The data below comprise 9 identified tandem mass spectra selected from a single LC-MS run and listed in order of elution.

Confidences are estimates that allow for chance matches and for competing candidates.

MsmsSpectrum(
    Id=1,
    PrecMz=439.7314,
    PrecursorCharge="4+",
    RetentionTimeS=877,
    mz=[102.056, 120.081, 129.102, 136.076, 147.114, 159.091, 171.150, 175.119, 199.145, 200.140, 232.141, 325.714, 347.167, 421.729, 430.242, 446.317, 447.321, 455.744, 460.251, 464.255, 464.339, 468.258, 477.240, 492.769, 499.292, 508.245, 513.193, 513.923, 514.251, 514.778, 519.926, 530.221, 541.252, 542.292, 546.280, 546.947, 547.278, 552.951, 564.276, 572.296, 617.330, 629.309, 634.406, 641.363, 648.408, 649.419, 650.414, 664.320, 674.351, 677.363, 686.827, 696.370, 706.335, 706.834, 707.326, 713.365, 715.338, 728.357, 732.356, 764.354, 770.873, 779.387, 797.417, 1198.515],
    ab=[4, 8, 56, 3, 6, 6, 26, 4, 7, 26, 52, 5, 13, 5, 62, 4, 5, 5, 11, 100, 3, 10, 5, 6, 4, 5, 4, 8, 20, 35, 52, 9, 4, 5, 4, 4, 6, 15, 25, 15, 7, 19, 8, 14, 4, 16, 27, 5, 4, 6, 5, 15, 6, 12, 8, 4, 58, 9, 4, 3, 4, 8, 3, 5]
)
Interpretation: VVKGDNDTPRVDIDGR - firm, 99%
Theoretical neutral mass: 1754.8911 Da
Mass error: +3.1 ppm
Bond coverage: 13 of 15
Species: Cellulophaga lytica
Observed mass: 1754.896 Da
Peak labels:
* 175.119 = y1
* 232.141 = y2
* 347.167 = y3
* 460.251 = y4
* 674.351 = y6
* 464.255 = y8++
* 514.778 = y9++
* 572.296 = y10++
* 629.309 = y11++
* 686.827 = y12++
* 715.338 = y13++
* 779.387 = y14++
* 519.926 = y14+++
* 552.951 = y15+++
* 199.145 = b2
* 499.292 = b5
* 728.357 = b7
* 455.744 = y8-NH3++
* 706.335 = y13-H2O++
* 706.834 = y13-NH3++
* 770.873 = y14-NH3++
* 696.370 = b13-H2O++
* 171.150 = a2
* 468.258 = int(PRVD)

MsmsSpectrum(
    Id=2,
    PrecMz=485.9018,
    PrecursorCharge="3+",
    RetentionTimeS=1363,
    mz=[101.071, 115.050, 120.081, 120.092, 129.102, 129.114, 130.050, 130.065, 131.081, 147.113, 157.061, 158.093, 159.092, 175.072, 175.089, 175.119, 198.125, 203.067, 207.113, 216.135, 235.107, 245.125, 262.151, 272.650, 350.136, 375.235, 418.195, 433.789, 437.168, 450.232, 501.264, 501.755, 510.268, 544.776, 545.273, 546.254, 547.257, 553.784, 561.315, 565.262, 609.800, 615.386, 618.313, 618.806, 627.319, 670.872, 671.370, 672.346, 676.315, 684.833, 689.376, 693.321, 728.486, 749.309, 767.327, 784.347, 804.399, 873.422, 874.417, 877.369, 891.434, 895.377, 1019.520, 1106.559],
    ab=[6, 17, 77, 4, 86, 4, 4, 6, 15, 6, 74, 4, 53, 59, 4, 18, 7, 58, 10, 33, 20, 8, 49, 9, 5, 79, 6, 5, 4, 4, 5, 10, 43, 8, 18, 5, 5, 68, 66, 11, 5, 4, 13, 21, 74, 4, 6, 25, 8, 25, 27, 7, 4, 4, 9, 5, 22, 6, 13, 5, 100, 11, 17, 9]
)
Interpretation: SDFSKSDQWISR - firm, 99%
Theoretical neutral mass: 1454.6790 Da
Mass error: +3.1 ppm
Bond coverage: 11 of 11
Species: Cellulophaga lytica
Observed mass: 1454.684 Da
Peak labels:
* 175.119 = y1
* 262.151 = y2
* 375.235 = y3
* 561.315 = y4
* 689.376 = y5
* 804.399 = y6
* 891.434 = y7
* 1019.520 = y8
* 510.268 = y8++
* 1106.559 = y9
* 553.784 = y9++
* 627.319 = y10++
* 684.833 = y11++
* 203.067 = b2
* 350.136 = b3
* 437.168 = b4
* 565.262 = b5
* 767.327 = b7
* 895.377 = b8
* 158.093 = y1-NH3
* 245.125 = y2-NH3
* 272.650 = y4-NH3++
* 671.370 = y5-H2O
* 672.346 = y5-NH3
* 873.422 = y7-H2O
* 501.264 = y8-H2O++
* 501.755 = y8-NH3++
* 544.776 = y9-H2O++
* 545.273 = y9-NH3++
* 618.313 = y10-H2O++
* 618.806 = y10-NH3++
* 676.315 = y11-NH3++
* 547.257 = b5-H2O
* 749.309 = b7-H2O
* 877.369 = b8-H2O
* 175.072 = a2
* 198.125 = int(SK-H2O)
* 207.113 = int(FS-CO)
* 216.135 = int(SK)
* 235.107 = int(FS)
* 418.195 = int(SKSD)
* 450.232 = int(FSKS)
* 101.071 = Imm-Q
* 120.081 = Imm-F
* 129.114 = Imm-R
* 159.092 = Imm-W

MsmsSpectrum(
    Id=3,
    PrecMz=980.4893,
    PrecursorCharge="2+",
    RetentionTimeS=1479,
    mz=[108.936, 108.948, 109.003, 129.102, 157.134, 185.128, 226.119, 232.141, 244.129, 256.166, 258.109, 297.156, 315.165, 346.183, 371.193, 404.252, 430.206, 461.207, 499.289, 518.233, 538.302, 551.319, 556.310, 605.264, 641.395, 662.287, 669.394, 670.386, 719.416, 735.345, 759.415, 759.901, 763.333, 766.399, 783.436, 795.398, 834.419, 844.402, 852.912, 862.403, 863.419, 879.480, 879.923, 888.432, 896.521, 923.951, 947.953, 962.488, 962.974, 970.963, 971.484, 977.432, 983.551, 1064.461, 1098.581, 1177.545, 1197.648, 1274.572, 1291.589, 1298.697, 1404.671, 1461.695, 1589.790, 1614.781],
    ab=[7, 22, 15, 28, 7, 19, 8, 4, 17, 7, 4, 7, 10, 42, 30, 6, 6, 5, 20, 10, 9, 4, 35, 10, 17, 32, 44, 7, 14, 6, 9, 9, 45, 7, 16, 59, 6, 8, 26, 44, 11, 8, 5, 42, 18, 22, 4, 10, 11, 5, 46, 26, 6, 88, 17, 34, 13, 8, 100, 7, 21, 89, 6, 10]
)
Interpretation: IAADKGINLSDVTGSGDNGR - firm, 99%
Theoretical neutral mass: 1958.9657 Da
Mass error: -0.9 ppm
Bond coverage: 18 of 19
Species: Cellulophaga lytica
Observed mass: 1958.964 Da
Peak labels:
* 232.141 = y2
* 346.183 = y3
* 461.207 = y4
* 518.233 = y5
* 605.264 = y6
* 662.287 = y7
* 763.333 = y8
* 862.403 = y9
* 977.432 = y10
* 1064.461 = y11
* 1177.545 = y12
* 1291.589 = y13
* 1404.671 = y14
* 1461.695 = y15
* 1589.790 = y16
* 795.398 = y16++
* 852.912 = y17++
* 888.432 = y18++
* 923.951 = y19++
* 185.128 = b2
* 256.166 = b3
* 371.193 = b4
* 499.289 = b5
* 556.310 = b6
* 669.394 = b7
* 783.436 = b8
* 896.521 = b9
* 983.551 = b10
* 1098.581 = b11
* 1197.648 = b12
* 1298.697 = b13
* 1274.572 = y13-NH3
* 879.923 = y18-NH3++
* 538.302 = b6-H2O
* 157.134 = a2
* 641.395 = a7
* 971.484 = p-H2O++
* 244.129 = int(DK)
* 258.109 = int(AAD)
* 315.165 = int(ADK)

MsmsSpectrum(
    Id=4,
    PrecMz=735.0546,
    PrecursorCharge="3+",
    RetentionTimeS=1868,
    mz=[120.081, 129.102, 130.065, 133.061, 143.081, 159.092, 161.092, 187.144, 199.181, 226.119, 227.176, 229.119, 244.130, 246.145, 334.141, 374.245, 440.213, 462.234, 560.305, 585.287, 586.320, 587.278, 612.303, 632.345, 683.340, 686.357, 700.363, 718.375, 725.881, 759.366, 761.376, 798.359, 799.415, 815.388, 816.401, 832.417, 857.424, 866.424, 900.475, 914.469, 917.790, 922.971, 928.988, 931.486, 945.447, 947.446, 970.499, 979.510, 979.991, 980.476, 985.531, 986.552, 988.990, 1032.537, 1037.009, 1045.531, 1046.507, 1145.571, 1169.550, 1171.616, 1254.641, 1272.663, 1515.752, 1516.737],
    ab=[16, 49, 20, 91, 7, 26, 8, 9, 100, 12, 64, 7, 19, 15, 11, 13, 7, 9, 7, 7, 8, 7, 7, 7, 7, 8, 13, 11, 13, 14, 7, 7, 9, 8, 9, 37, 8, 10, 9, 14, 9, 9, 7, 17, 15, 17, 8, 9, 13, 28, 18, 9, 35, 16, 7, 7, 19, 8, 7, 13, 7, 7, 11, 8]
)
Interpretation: ILFADKPEAWTVNKNETLN - firm, 99%
Theoretical neutral mass: 2202.1321 Da
Mass error: +4.5 ppm
Bond coverage: 13 of 18
Species: Cellulophaga lytica
Observed mass: 2202.142 Da
Peak labels:
* 133.061 = y1
* 246.145 = y2
* 718.375 = y6
* 832.417 = y7
* 931.486 = y8
* 1032.537 = y9
* 1515.752 = y13
* 988.990 = y17++
* 1045.531 = y18++
* 227.176 = b2
* 374.245 = b3
* 560.305 = b5
* 985.531 = b9
* 1171.616 = b10
* 1272.663 = b11
* 928.988 = b16++
* 979.510 = b17++
* 229.119 = y2-NH3
* 700.363 = y6-H2O
* 815.388 = y7-NH3
* 979.991 = y17-H2O++
* 980.476 = y17-NH3++
* 970.499 = b17-H2O++
* 199.181 = a2
* 244.130 = int(DK)
* 334.141 = int(FAD)
* 462.234 = int(FADK)
* 120.081 = Imm-F
* 159.092 = Imm-W

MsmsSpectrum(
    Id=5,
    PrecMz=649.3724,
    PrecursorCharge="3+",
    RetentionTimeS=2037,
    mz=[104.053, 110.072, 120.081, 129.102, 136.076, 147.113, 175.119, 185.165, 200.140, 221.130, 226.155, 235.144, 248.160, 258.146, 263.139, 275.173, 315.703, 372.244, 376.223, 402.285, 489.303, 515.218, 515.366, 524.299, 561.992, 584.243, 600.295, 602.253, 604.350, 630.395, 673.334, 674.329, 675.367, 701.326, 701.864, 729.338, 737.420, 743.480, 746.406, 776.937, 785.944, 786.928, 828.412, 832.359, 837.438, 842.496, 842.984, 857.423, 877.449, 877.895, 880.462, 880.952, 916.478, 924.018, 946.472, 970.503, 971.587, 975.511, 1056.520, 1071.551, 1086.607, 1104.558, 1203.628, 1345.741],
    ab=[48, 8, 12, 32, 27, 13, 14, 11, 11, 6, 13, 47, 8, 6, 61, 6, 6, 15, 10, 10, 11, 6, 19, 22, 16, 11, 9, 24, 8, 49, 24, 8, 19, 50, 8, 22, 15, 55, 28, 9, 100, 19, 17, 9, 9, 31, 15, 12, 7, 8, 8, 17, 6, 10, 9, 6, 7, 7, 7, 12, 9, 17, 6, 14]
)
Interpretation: VYLPKSTADEVLDLVKR - firm, 99%
Theoretical neutral mass: 1945.0884 Da
Mass error: +3.6 ppm
Bond coverage: 13 of 16
Species: Cellulophaga lytica
Observed mass: 1945.095 Da
Peak labels:
* 175.119 = y1
* 402.285 = y3
* 515.366 = y4
* 630.395 = y5
* 315.703 = y5++
* 743.480 = y6
* 372.244 = y6++
* 971.587 = y8
* 1086.607 = y9
* 1345.741 = y12
* 737.420 = y13++
* 785.944 = y14++
* 524.299 = y14+++
* 842.496 = y15++
* 561.992 = y15+++
* 924.018 = y16++
* 263.139 = b2
* 376.223 = b3
* 975.511 = b9
* 1104.558 = b10
* 1203.628 = b11
* 776.937 = y14-H2O++
* 235.144 = a2
* 226.155 = int(PK)
* 600.295 = int(PKSTAD)
* 136.076 = Imm-Y

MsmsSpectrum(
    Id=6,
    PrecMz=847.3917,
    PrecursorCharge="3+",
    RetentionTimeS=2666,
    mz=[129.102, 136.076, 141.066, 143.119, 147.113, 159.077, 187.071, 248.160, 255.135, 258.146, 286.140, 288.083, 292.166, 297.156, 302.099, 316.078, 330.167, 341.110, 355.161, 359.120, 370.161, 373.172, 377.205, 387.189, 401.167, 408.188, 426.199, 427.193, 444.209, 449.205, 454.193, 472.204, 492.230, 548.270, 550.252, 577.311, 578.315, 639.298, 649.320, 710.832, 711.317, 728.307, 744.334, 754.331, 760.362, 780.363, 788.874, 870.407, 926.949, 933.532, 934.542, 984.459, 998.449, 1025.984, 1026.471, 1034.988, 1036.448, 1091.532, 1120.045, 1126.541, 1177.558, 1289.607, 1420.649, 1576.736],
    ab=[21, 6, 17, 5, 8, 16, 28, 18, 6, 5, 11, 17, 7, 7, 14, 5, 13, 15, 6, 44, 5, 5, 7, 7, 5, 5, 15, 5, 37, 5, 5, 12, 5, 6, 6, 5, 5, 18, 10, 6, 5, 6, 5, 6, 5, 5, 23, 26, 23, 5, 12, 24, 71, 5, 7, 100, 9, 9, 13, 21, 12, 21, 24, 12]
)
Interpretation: ADDGITDLYGVMYKPFDFDETK - firm, 99%
Theoretical neutral mass: 2539.1465 Da
Mass error: +2.7 ppm
Bond coverage: 19 of 21
Species: Cellulophaga lytica
Observed mass: 2539.153 Da
Peak labels:
* 147.113 = y1
* 248.160 = y2
* 377.205 = y3
* 492.230 = y4
* 639.298 = y5
* 754.331 = y6
* 998.449 = y8
* 1126.541 = y9
* 1289.607 = y10
* 1420.649 = y11
* 710.832 = y11++
* 760.362 = y12++
* 1576.736 = y13
* 788.874 = y13++
* 870.407 = y14++
* 926.949 = y15++
* 984.459 = y16++
* 1034.988 = y17++
* 1091.532 = y18++
* 1120.045 = y19++
* 1177.558 = y20++
* 187.071 = b2
* 302.099 = b3
* 359.120 = b4
* 472.204 = b5
* 129.102 = y1-H2O
* 780.363 = y13-NH3++
* 1025.984 = y17-H2O++
* 1026.471 = y17-NH3++
* 341.110 = b4-H2O
* 454.193 = b5-H2O
* 159.077 = a2
* 444.209 = a5
* 286.140 = int(DGI)
* 288.083 = int(DDG)
* 292.166 = int(YK)
* 330.167 = int(ITD)
* 387.189 = int(DGIT)
* 401.167 = int(DDGI)
* 449.205 = int(DLYG)
* 136.076 = Imm-Y

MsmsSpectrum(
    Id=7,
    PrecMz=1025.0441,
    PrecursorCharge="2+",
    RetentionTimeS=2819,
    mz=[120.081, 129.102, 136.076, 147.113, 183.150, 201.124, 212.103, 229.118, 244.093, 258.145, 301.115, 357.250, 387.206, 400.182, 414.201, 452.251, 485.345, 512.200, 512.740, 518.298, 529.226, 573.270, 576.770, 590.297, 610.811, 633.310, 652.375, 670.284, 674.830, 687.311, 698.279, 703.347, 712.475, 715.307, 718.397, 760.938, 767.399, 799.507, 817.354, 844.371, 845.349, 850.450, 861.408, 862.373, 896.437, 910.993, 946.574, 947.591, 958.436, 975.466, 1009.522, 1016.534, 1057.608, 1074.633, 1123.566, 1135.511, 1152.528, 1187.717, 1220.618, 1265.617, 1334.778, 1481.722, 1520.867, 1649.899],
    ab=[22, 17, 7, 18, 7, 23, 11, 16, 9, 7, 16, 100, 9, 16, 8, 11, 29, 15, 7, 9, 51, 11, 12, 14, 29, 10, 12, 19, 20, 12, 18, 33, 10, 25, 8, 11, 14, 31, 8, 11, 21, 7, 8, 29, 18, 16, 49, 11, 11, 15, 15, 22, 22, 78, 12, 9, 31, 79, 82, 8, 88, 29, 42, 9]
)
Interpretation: DLGNEWFIQFSNLKPLK - firm, 99%
Theoretical neutral mass: 2048.0731 Da
Mass error: +0.3 ppm
Bond coverage: 12 of 16
Species: Cellulophaga lytica
Observed mass: 2048.074 Da
Peak labels:
* 147.113 = y1
* 357.250 = y3
* 485.345 = y4
* 712.475 = y6
* 799.507 = y7
* 946.574 = y8
* 1074.633 = y9
* 1187.717 = y10
* 1334.778 = y11
* 1520.867 = y12
* 760.938 = y12++
* 1649.899 = y13
* 910.993 = y15++
* 229.118 = b2
* 400.182 = b4
* 529.226 = b5
* 715.307 = b6
* 862.373 = b7
* 975.466 = b8
* 129.102 = y1-H2O
* 1057.608 = y9-NH3
* 512.200 = b5-NH3
* 698.279 = b6-NH3
* 844.371 = b7-H2O
* 845.349 = b7-NH3
* 958.436 = b8-NH3
* 201.124 = a2
* 258.145 = a3
* 687.311 = a6
* 1016.534 = p-NH3++
* 244.093 = int(NE)
* 301.115 = int(GNE)
* 414.201 = int(LGNE)
* 120.081 = Imm-F
Another precursor seems to contribute: VASFINDNYQITGAVFNPNLEDSLSFAK, charge 3, m/z 1025.51; its peaks: y4 452.251, b5 518.298, y7 767.399, b8 861.408, y8 896.437, y9 1009.522, y10 1123.566, b10 1152.528, y11 1220.618, b11 1265.617, y13 1481.722

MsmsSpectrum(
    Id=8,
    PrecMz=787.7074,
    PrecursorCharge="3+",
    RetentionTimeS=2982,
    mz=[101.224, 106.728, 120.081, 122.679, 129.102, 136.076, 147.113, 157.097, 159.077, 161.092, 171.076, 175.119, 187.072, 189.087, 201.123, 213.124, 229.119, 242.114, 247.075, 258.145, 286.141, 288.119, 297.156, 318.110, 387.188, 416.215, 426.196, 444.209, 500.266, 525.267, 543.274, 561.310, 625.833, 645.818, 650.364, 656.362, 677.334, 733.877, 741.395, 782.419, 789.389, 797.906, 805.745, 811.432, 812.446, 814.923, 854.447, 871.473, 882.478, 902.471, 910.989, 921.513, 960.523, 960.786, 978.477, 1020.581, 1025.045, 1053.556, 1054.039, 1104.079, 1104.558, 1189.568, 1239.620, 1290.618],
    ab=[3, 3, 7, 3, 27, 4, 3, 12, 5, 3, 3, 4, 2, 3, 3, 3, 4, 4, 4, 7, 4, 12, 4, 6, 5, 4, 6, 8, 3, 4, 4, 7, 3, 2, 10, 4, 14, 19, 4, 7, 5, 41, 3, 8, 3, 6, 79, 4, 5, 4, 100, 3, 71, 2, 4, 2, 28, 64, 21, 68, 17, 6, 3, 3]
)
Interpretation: TSAFFEFYEDEIAPFYEKK - good, 90%
Theoretical neutral mass: 2360.0889 Da
Mass error: +4.9 ppm
Bond coverage: 5 of 18
Species: Cellulophaga lytica
Observed mass: 2360.100 Da
Peak labels:
* 147.113 = y1
* 811.432 = y6
* 882.478 = y7
* 1239.620 = y10
* 189.087 = b2
* 129.102 = y1-H2O
* 171.076 = b2-H2O
* 242.114 = b3-H2O
* 161.092 = a2
* 120.081 = Imm-F
* 136.076 = Imm-Y

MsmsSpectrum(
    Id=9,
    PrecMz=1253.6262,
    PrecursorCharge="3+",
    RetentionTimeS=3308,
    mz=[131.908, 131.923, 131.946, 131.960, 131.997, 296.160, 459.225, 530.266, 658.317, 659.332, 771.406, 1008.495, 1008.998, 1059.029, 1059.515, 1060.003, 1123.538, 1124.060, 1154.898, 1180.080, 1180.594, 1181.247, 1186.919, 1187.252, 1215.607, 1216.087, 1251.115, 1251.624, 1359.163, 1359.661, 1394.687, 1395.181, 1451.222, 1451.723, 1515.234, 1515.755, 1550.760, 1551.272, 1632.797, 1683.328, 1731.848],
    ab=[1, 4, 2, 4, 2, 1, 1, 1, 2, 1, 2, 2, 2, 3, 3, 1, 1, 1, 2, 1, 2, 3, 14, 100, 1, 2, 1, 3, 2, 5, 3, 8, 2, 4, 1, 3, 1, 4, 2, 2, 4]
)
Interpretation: LSPPTYAQIASEAALETPNSYFTNVIEEYVERR - good, 90%
Theoretical neutral mass: 3757.8475 Da
Mass error: +2.5 ppm
Bond coverage: 12 of 32
Species: Cellulophaga lytica
Observed mass: 3757.857 Da
Peak labels:
* 1008.495 = y16++
* 1059.029 = y17++
* 1123.538 = y18++
* 1180.080 = y19++
* 1215.607 = y20++
* 1251.115 = y21++
* 1359.163 = y23++
* 1394.687 = y24++
* 1451.222 = y25++
* 1515.234 = y26++
* 1550.760 = y27++
* 1186.919 = y31+++
* 659.332 = b6
* 1008.998 = y16++ iso1
* 1251.624 = y21++ iso1
* 1359.661 = y23++ iso1
* 1395.181 = y24++ iso1
* 1451.723 = y25++ iso1

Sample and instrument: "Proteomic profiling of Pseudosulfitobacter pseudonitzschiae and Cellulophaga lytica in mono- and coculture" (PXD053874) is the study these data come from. Organisms in this study: Cellulophaga lytica and Pseudosulfitobacter pseudonitzschiae. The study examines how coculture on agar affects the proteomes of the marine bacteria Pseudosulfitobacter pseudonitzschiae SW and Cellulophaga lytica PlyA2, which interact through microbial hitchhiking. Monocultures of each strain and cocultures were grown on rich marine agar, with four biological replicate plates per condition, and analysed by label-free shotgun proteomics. Recorded for this sample: material: cells from agar colonies; medium: RMAR agar (1.2% agar). Proteolytic enzyme: trypsin. Acquisition: HCD on Orbitrap Exploris 480.